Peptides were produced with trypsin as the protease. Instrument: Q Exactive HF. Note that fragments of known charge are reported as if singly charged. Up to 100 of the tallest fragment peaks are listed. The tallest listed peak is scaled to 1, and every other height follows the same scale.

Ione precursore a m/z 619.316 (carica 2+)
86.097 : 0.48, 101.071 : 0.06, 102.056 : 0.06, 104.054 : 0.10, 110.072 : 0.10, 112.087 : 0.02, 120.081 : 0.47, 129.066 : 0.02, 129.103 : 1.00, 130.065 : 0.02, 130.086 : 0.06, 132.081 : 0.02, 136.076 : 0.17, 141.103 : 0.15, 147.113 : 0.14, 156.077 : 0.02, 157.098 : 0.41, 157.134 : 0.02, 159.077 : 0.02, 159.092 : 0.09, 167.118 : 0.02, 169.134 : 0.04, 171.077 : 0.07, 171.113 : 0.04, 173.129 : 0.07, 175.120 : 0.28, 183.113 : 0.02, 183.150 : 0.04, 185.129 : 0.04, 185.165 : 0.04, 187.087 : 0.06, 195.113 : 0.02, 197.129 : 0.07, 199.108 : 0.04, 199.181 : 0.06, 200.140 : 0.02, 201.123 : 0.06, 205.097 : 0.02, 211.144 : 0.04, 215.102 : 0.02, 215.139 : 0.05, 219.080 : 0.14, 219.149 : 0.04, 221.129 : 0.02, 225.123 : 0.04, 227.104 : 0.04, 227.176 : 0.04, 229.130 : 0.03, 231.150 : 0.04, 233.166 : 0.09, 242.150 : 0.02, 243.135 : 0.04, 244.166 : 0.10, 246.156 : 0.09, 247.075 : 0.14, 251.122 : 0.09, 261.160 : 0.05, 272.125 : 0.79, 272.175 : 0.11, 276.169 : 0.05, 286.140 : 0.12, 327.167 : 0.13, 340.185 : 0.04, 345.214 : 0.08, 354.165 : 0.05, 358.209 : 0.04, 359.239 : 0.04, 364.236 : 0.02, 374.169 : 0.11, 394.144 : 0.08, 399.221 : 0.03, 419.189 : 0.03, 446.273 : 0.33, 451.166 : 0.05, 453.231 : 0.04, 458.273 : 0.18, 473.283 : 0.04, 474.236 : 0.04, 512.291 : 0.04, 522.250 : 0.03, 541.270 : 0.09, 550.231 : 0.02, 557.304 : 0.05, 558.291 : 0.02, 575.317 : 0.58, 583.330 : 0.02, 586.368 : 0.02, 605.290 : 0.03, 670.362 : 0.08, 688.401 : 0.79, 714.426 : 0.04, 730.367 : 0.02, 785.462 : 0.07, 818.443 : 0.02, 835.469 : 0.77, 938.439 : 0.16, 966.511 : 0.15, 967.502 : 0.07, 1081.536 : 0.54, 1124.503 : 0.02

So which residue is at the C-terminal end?
Arginine, i.e. R.

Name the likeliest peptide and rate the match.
{"GVDMFIESLAR": 0.99}

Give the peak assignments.
86.097 [Imm-L/I]; 102.056 [Imm-E]; 104.054 [Imm-M]; 112.087 [Imm-R-NH3]; 120.081 [Imm-F]; 129.103 [a2]; 157.098 [b2]; 157.134 [int LA-CO]; 173.129 [int SL-CO]; 175.120 [y1]; 183.113 [int SL-H2O]; 185.129 [int LA]; 201.123 [int SL]; 215.102 [int VD]; 215.139 [int IE-CO]; 219.080 [int DM-CO]; 225.123 [int IE-H2O]; 229.130 [y2-NH3]; 233.166 [int FI-CO]; 243.135 [int IE]; 246.156 [y2]; 247.075 [int DM]; 261.160 [int FI]; 272.125 [b3]; 359.239 [y3]; 394.144 [int DMF]; 446.273 [y4]; 541.270 [y9 2+]; 550.231 [b5]; 557.304 [y5-H2O]; 558.291 [y5-NH3]; 575.317 [y5]; 688.401 [y6]; 818.443 [y7-NH3]; 835.469 [y7]; 966.511 [y8]; 1081.536 [y9]

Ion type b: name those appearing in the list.
b2, b3 and b5.

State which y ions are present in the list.
y1, y2, y3, y4, y5, y6, y7, y8 and y9.

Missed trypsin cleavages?
Count: 0.

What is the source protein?
Glycogen [starch] synthase (SMACR_06646, A0A8S8ZZL8), residues 324 to 334.